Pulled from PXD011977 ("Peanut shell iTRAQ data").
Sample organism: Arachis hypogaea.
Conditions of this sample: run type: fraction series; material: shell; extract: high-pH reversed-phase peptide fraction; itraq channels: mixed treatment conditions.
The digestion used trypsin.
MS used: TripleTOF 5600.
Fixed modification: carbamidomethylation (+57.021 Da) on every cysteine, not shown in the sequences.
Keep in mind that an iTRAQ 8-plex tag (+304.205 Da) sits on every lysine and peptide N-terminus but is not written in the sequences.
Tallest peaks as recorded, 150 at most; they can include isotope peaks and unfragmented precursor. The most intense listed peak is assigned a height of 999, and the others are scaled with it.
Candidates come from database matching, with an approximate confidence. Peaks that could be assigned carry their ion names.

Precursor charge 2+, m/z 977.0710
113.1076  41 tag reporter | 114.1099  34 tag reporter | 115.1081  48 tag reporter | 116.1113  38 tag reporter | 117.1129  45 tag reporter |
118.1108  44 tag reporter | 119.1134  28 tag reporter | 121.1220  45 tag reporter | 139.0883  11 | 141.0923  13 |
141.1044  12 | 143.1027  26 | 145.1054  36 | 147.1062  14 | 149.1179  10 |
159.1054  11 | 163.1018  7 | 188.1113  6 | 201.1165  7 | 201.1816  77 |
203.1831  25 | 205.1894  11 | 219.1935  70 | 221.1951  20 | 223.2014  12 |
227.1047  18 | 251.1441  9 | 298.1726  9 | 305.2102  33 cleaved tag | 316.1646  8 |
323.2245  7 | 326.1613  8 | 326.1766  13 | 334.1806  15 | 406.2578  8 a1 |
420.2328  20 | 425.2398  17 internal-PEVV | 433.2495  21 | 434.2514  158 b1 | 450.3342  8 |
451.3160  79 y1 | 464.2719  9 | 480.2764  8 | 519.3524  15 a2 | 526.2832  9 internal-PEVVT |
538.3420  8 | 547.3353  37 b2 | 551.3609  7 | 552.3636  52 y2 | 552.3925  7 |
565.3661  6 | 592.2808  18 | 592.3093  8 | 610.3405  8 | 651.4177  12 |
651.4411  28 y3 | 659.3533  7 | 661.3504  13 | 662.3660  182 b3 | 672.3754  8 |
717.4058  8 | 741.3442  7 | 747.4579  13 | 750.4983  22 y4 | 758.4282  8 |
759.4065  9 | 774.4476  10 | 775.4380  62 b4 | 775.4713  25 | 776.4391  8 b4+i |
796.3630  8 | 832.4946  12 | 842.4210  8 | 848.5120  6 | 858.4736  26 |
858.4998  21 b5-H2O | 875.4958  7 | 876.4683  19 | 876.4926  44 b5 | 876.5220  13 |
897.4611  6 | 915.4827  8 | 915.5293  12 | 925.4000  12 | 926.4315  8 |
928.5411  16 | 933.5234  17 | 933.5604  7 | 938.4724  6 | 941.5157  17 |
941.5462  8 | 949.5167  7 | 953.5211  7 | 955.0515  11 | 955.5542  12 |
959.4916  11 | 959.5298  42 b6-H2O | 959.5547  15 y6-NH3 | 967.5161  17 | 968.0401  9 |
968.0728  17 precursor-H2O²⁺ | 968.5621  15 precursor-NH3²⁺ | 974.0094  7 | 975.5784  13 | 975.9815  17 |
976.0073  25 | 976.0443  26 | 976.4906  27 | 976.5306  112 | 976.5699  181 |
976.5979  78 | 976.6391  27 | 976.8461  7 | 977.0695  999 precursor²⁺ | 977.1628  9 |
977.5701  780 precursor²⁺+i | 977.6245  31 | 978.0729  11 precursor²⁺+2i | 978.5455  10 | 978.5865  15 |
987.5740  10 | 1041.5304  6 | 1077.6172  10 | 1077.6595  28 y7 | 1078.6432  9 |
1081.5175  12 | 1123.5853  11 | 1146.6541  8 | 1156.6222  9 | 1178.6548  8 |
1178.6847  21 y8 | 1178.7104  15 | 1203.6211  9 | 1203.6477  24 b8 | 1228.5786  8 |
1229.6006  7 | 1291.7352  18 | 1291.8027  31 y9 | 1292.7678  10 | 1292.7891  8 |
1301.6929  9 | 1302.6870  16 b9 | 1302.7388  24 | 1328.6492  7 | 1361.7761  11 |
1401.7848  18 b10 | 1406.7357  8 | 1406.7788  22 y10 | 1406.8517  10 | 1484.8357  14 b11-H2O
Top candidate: ELDLTTPEVVTK
Probability correct: 99%
Molecular formula: C73[13C]14H149N19[15N]2O28
Monoisotopic mass: 1952.1291 Da
Bond coverage: 9 of 11
Protein match: ERBB-3 BINDING PROTEIN 1 (Ahy_A02g006661, A0A445AKL9)
Neutral mass: 1952.127 Da
Order not fixed by the main ion series: T6-E8